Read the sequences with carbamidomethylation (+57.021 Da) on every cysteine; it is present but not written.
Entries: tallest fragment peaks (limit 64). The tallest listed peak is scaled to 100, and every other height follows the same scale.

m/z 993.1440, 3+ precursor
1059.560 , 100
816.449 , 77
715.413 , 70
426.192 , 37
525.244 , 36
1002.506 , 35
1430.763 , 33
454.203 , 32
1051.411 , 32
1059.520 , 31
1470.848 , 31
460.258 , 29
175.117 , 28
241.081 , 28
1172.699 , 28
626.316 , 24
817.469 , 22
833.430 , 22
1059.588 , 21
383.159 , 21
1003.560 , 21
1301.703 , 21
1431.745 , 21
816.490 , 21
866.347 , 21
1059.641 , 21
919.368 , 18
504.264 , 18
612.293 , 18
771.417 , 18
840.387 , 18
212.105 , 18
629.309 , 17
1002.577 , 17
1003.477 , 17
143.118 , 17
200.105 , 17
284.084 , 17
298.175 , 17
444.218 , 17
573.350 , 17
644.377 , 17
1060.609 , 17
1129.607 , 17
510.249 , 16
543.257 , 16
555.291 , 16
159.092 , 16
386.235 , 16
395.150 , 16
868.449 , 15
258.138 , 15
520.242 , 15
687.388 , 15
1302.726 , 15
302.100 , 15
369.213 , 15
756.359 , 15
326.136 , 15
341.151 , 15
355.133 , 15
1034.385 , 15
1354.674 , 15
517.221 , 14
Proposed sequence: EGDVAACYANPSLAQEELGWTAALGLDR
Chance of being right: 0.90
Next best: none found
PTMs: only the fixed ones; Formula: C128H197N35O45S; Calculated mass: 2976.3924 Da; Error: +6.0 ppm; Backbone bonds with an ion: 10 of 27; Source protein: UDP-glucose 4-epimerase (GALE, Q14376); Order not fixed by the main ion series: E1-D3, V4-Y8, A9-N10, P11-E16, E17-L18, G19-W20, A23-L24, G25-D27
Fragment ions:
1059.560 , 100 (y10)
816.449 , 77 (y8)
715.413 , 70 (y7)
426.192 , 37 (unassigned)
525.244 , 36 (unassigned)
1002.506 , 35 (unassigned)
1430.763 , 33 (unassigned)
454.203 , 32 (unassigned)
1051.411 , 32 (b10)
1059.520 , 31 (unassigned)
1470.848 , 31 (unassigned)
460.258 , 29 (y4)
175.117 , 28 (y1)
241.081 , 28 (unassigned)
1172.699 , 28 (unassigned)
626.316 , 24 (PSLAQE internal)
817.469 , 22 (unassigned)
833.430 , 22 (unassigned)
1059.588 , 21 (unassigned)
383.159 , 21 (b4-H2O)
1003.560 , 21 (unassigned)
1301.703 , 21 (y12)
1431.745 , 21 (unassigned)
816.490 , 21 (unassigned)
866.347 , 21 (b8)
1059.641 , 21 (unassigned)
919.368 , 18 (b9-H2O)
504.264 , 18 (unassigned)
612.293 , 18 (unassigned)
771.417 , 18 (unassigned)
840.387 , 18 (unassigned)
212.105 , 18 (unassigned)
629.309 , 17 (unassigned)
1002.577 , 17 (unassigned)
1003.477 , 17 (unassigned)
143.118 , 17 (unassigned)
200.105 , 17 (unassigned)
284.084 , 17 (b3-H2O)
298.175 , 17 (PSL internal)
444.218 , 17 (unassigned)
573.350 , 17 (unassigned)
644.377 , 17 (y6)
1060.609 , 17 (unassigned)
1129.607 , 17 (unassigned)
510.249 , 16 (unassigned)
543.257 , 16 (unassigned)
555.291 , 16 (unassigned)
159.092 , 16 (imm(W))
386.235 , 16 (unassigned)
395.150 , 16 (unassigned)
868.449 , 15 (unassigned)
258.138 , 15 (unassigned)
520.242 , 15 (unassigned)
687.388 , 15 (unassigned)
1302.726 , 15 (unassigned)
302.100 , 15 (b3)
369.213 , 15 (PSLA internal)
756.359 , 15 (unassigned)
326.136 , 15 (unassigned)
341.151 , 15 (unassigned)
355.133 , 15 (unassigned)
1034.385 , 15 (b10-NH3)
1354.674 , 15 (unassigned)
517.221 , 14 (unassigned)

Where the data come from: The sample was sourced from Homo sapiens. Proteolysis was carried out with trypsin. Note that the instrument was TripleTOF 5600.